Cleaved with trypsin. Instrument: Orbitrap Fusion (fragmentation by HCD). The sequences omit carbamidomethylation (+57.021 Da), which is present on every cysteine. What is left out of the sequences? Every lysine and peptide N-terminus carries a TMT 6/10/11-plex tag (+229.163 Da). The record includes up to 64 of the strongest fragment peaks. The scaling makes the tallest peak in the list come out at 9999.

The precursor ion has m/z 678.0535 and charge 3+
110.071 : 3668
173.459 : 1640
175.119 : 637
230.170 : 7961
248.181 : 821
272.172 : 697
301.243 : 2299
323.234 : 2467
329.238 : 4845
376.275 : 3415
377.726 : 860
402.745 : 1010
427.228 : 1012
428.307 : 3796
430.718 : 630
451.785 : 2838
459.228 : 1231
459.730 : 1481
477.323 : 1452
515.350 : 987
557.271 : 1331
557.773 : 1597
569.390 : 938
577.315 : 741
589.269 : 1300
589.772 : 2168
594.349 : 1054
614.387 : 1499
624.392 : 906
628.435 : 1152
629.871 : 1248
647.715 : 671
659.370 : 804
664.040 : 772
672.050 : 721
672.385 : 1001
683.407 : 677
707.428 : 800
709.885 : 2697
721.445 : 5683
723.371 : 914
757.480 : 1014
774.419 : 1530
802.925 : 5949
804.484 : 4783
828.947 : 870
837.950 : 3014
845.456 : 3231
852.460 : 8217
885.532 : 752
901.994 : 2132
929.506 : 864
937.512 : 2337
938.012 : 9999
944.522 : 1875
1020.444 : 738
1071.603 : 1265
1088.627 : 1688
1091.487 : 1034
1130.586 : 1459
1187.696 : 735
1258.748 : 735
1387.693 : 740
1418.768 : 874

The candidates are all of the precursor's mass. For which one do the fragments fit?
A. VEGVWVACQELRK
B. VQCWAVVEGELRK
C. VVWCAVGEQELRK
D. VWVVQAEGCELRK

Best fit: C
Count of matched b and y ions: 10 for A, 6 for B, 20 for C and 9 for D.

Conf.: 99%
Fragment ions:
* 376.275 = y_1
* 323.234 = y_3 2+
* 451.785 = y_5 2+
* 1088.627 = y_7
* 1187.696 = y_8
* 594.349 = y_8 2+
* 629.871 = y_9 2+
* 1418.768 = y_10
* 709.885 = y_10 2+
* 802.925 = y_11 2+
* 852.460 = y_12 2+
* 329.238 = b_1
* 428.307 = b_2
* 614.387 = b_3
* 774.419 = b_4
* 845.456 = b_5
* 944.522 = b_6
* 1130.586 = b_8
* 1387.693 = b_10
* 828.947 = b_12 2+
* 515.350 = y_2-NH3
* 628.435 = y_3-NH3
* 757.480 = y_4-NH3
* 885.532 = y_5-NH3
* 1071.603 = y_7-NH3
* 301.243 = a_1
* 672.050 = parent-H2O 3+
* 230.170 = tag ion
* 672.385 = parent-H2O 3+ M+1